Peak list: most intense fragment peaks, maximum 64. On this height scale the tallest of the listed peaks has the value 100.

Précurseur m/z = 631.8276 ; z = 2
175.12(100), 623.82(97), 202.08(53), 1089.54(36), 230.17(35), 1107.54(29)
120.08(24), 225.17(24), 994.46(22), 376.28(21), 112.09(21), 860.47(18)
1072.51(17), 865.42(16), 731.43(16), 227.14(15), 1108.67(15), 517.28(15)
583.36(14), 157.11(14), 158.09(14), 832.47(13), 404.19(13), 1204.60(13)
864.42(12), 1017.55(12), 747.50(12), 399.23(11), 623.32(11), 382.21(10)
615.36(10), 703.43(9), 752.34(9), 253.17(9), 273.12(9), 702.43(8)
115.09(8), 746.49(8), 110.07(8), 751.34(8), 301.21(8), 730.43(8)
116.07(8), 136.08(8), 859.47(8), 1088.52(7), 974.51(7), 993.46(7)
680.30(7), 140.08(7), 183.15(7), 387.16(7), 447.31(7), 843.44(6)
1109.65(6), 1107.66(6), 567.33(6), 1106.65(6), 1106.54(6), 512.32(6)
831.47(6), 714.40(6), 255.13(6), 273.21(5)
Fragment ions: y1 +R (175.12); y3 +ND (404.19); y5 +FE (680.30); y6 +A (751.34); y7 +L (864.42); y8 +E (993.46); y9 +L (1106.54); b3 +RLE (399.23); b4 +L (512.32); b5 +A (583.36); b6 +F (730.43); b7 +E (859.47); y1-H2O (157.11); y1-NH3 (158.09); y2-NH3 (273.12); y3-NH3 (387.16); b2-NH3 (253.17); b3-NH3 (382.21); a6 (702.43); a7 (831.47); precursor-NH3++ (623.32); imm(R-NH3) (112.09); imm(F) (120.08)
Leading candidate: RLELAFENDR [99%]
Modified residues: none; Molecular formula: C54H87N17O18; Intensity explained: 34%; Bonds covered: 8 of 9; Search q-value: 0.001; Residues whose order the peaks leave open: N8-D9

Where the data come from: Species of origin: Chryseobacterium sp. P567. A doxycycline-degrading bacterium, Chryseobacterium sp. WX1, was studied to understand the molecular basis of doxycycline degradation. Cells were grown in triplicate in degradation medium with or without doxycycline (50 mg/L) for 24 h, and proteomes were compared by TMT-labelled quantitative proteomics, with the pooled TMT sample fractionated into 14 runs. The sample: strain: WX1; material: cells; time: 24 h; medium: doxycycline degradation medium. Proteins were proteolysed with trypsin. Instrument: Orbitrap Exploris 480 (fragmentation by HCD).